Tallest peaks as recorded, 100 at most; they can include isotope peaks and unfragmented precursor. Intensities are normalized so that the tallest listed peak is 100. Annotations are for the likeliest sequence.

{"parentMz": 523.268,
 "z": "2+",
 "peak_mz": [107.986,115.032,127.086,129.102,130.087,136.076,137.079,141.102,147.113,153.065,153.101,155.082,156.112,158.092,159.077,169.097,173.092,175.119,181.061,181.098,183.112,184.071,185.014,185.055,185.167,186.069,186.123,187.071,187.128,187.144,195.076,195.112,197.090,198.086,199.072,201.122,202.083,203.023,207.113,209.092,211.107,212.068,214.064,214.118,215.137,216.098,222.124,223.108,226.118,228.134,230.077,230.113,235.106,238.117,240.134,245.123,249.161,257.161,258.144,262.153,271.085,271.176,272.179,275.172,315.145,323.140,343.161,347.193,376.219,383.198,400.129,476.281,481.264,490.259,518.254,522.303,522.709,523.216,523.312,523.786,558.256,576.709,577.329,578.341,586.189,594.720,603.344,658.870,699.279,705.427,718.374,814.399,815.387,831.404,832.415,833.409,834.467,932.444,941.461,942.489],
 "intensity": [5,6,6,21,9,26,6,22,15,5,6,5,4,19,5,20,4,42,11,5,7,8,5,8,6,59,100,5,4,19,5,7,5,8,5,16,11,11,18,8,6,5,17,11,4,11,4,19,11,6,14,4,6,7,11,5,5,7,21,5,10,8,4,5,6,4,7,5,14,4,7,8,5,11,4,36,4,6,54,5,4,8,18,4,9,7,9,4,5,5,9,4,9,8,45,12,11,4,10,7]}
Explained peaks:
147.113 y1
275.172 y2
376.219 y3
490.259 y4
603.344 y5
718.374 y6
832.415 y7
214.118 b2
129.102 y1-H2O
130.087 y1-NH3
257.161 y2-H2O
258.144 y2-NH3
814.399 y7-H2O
815.387 y7-NH3
197.090 b2-NH3
186.123 a2
343.161 int. NDL
187.128 a2 iso1
Call: NVNDLNTQK (99%)
Modified residues: none
Monoisotopic mass: 1044.5200 Da
Bonds covered: 7 of 8
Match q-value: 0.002

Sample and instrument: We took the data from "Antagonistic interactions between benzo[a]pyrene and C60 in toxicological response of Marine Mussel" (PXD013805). Biological source: Mytilus galloprovincialis. Enzymatic digestion was performed using trypsin. Instrument = LTQ Orbitrap Velos.